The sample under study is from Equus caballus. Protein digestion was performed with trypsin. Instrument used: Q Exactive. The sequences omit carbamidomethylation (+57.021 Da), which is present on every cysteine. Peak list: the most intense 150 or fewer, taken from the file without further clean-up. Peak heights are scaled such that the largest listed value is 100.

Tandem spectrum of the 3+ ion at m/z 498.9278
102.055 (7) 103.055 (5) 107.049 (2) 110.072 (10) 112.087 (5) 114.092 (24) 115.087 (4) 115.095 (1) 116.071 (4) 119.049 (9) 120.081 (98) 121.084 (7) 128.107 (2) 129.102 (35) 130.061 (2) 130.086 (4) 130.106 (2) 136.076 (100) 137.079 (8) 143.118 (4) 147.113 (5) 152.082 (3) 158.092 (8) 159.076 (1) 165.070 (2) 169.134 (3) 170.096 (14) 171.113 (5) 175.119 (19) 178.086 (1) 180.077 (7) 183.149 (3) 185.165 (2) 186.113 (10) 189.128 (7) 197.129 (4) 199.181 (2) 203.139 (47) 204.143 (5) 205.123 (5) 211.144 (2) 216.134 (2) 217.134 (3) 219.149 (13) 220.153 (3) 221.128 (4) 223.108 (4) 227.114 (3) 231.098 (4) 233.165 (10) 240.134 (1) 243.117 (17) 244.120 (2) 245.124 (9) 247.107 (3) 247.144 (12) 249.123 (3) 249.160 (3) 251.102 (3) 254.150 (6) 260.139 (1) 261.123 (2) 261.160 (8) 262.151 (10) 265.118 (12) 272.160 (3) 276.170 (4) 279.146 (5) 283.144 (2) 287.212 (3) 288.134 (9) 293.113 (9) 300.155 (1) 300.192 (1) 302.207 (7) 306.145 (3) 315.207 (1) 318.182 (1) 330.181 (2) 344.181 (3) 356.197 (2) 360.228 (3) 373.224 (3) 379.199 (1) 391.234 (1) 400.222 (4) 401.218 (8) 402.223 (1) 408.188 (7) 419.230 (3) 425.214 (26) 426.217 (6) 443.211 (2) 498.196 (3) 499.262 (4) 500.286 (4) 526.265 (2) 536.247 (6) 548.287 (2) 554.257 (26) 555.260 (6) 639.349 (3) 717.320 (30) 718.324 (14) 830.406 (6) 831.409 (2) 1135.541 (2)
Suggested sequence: VFLGTFLYEYSR, confident, 99%
Modifications: none; Molecular formula: C73H103N15O19; Precursor error: +4.1 ppm; Matched intensity: 60%; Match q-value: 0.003; Precursor neutral mass: 1493.762 Da
Peaks accounted for:
102.055,imm E
112.087,imm R-NH3
120.081,imm F
121.084,imm F iso1
136.076,imm Y
137.079,imm Y iso1
143.118,int. LG-CO
158.092,y1-NH3
159.076,int. GT
171.113,int. LG
175.119,y1
219.149,a2
220.153,a2 iso1
221.128,int. TF-CO
223.108,int. YS-CO
233.165,int. FL-CO
245.124,y2-NH3
247.144,b2
249.123,int. TF
251.102,int. YS
254.150,int. LGT-H2O
261.160,int. FL
262.151,y2
265.118,int. YE-CO
272.160,int. LGT
288.134,int. GTF-H2O
293.113,int. YE
306.145,int. GTF
318.182,int. FLG
360.228,b3
408.188,y3-NH3
419.230,int. FLGT
425.214,y3
426.217,y3 iso1
536.247,y4-H2O
554.257,y4
555.260,y4 iso1
717.320,y5
718.324,y5 iso1
830.406,y6
831.409,y6 iso1
1135.541,y9